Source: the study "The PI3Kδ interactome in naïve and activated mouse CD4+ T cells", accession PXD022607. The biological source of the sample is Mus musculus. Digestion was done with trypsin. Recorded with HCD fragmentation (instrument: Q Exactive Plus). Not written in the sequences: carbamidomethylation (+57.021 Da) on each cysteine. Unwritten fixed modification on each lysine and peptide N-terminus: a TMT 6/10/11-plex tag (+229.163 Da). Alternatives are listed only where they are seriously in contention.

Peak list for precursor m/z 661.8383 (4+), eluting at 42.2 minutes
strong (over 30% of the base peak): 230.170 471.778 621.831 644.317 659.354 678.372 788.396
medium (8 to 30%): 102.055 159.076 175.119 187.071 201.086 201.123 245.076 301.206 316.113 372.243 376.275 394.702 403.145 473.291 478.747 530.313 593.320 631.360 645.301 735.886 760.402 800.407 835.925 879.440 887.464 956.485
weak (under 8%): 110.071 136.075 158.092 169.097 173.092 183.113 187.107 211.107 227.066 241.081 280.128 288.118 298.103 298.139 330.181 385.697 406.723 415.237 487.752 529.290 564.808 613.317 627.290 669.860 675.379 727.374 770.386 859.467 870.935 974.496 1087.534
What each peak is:
376.275: y1 +K
415.237: y4^2 +HCR
471.778: y5^2 +L
529.290: y6^2 +D
564.808: y7^2 +A
593.320: y8^2 +G
621.831: y9^2 +G
678.372: y10^2 +L
735.886: y11^2 +D
800.407: y12^2 +E
835.925: y13^2 +A
879.440: y14^2 +S
301.206: b1 +A
372.243: b2 +A
473.291: b3 +T
530.313: b4 +G
659.354: b5 +E
788.396: b6 +E
887.464: b7 +V
974.496: b8 +S
675.379: y3-NH3
406.723: y4-NH3^2
613.317: y9-NH3^2
669.860: y10-NH3^2
727.374: y11-NH3^2
870.935: y14-NH3^2
770.386: b6-H2O
956.485: b8-H2O
631.360: a5
760.402: a6
859.467: a7
159.076: internal TG
169.097: internal VS-H2O
173.092: internal AT
187.071: internal GE
187.107: internal VS
201.086: internal AE
227.066: internal ED-H2O
245.076: internal ED
288.118: internal TGE
298.103: internal GEE-H2O
316.113: internal GEE
403.145: internal SAED
102.055: imm(E)
110.071: imm(H)
230.170: cleaved tag
First choice: AATGEEVSAEDLGGADLHCRK
Match confidence: confident
Modifications: only the fixed ones
Chemical formula: C104[13C]8H184N30[15N]2O39S
Calculated monoisotopic mass: 2643.3328 Da
Bond coverage: 18 of 20
Precursor neutral mass: 2643.324 Da
Order taken from the database: H18-R20